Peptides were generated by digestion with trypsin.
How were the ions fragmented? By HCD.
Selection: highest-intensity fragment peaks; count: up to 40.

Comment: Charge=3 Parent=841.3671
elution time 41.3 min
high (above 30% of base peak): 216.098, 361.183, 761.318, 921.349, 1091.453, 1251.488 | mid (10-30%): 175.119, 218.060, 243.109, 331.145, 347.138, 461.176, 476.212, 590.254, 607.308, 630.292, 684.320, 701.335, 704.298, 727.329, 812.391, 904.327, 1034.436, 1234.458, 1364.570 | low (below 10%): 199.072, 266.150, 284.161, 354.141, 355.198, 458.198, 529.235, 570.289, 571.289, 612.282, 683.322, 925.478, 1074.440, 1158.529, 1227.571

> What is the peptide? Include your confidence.
1. TNMPSVASQNQLC[+57.0215]GLC[+57.0215]GNNDGER (firm, 99%)

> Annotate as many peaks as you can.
[(175.119, "y1"), (361.183, "y3"), (476.212, "y4"), (590.254, "y5"), (704.298, "y6"), (761.318, "y7"), (921.349, "y8"), (461.176, "y8 2+"), (1034.436, "y9"), (1091.453, "y10"), (1251.488, "y11"), (1364.570, "y12"), (216.098, "b2"), (347.138, "b3"), (630.292, "b6"), (701.335, "b7"), (1158.529, "b11"), (458.198, "y4-H2O"), (904.327, "y8-NH3"), (1234.458, "y11-NH3"), (199.072, "b2-NH3"), (612.282, "b6-H2O"), (683.322, "b7-H2O"), (218.060, "int C[+57.0215]G"), (243.109, "int QN"), (266.150, "int PSV-H2O"), (284.161, "int PSV"), (331.145, "int LC[+57.0215]G"), (355.198, "int PSVA"), (570.289, "int PSVASQ")]

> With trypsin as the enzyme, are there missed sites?
Zero.

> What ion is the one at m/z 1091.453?
m/z 1091.453: y10, the last 10 residues (GLCGNNDGER), charge 1+.

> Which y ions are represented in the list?
y1, y3, y4, y5, y6, y7, y8, y9, y10, y11 and y12.

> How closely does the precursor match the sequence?
The error is +2.0 ppm relative to the theoretical m/z of 841.3654.